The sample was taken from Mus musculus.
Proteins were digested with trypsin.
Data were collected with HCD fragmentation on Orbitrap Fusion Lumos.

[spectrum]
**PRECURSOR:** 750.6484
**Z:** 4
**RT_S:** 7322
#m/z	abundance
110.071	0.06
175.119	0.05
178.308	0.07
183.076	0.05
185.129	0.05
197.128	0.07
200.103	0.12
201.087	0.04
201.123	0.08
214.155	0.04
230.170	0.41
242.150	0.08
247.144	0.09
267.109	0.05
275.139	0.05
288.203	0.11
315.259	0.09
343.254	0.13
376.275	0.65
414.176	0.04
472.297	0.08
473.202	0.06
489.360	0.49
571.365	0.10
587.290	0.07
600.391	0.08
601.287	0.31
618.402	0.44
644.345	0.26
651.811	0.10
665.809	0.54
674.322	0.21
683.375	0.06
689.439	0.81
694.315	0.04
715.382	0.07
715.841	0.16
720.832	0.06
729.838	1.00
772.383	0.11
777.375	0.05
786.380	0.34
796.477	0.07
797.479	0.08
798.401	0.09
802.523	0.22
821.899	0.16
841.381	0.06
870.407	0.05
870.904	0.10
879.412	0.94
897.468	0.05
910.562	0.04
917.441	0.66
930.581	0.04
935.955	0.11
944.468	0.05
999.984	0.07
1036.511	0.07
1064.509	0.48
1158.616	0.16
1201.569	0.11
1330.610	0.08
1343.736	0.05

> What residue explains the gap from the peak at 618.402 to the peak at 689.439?
The spacing comes out at 71.037. That corresponds to alanine (A), residue mass 71.037.

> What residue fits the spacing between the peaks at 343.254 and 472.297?
The gap is 129.043, which matches glutamate (E), residue mass 129.043.

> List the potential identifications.
[TMT6plex]-LEGDASDFHEQIADLQAQIAELK[TMT6plex]
Conf.: 99%

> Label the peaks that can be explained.
110.071 = immonium H | 183.076 = internal AE-H2O | 185.129 = internal IA | 200.103 = internal QA | 201.087 = internal AE | 214.155 = internal QI-CO | 230.170 = tag ion | 242.150 = internal QI | 267.109 = internal HE | 315.259 = a1 | 343.254 = b1 | 376.275 = y1 | 414.176 = internal FHE | 472.297 = b2 | 489.360 = y2 | 600.391 = y3-H2O | 601.287 = b9 2+ | 618.402 = y3 | 644.345 = b4 | 665.809 = b10 2+ | 689.439 = y4 | 715.382 = b5 | 720.832 = b11-H2O 2+ | 729.838 = b11 2+ | 777.375 = b12-H2O 2+ | 786.380 = b12 2+ | 802.523 = y5 | 821.899 = b13 2+ | 870.407 = b14-H2O 2+ | 870.904 = b14-NH3 2+ | 879.412 = b14 2+ | 917.441 = b7 | 930.581 = y6 | 935.955 = b15 2+ | 999.984 = b16 2+ | 1036.511 = a8 | 1064.509 = b8 | 1201.569 = b9 | 1330.610 = b10

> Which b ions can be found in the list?
b1, b2, b4, b5, b7, b8, b9, b10, b11, b12, b13, b14, b15 and b16.

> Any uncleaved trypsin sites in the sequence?
Zero.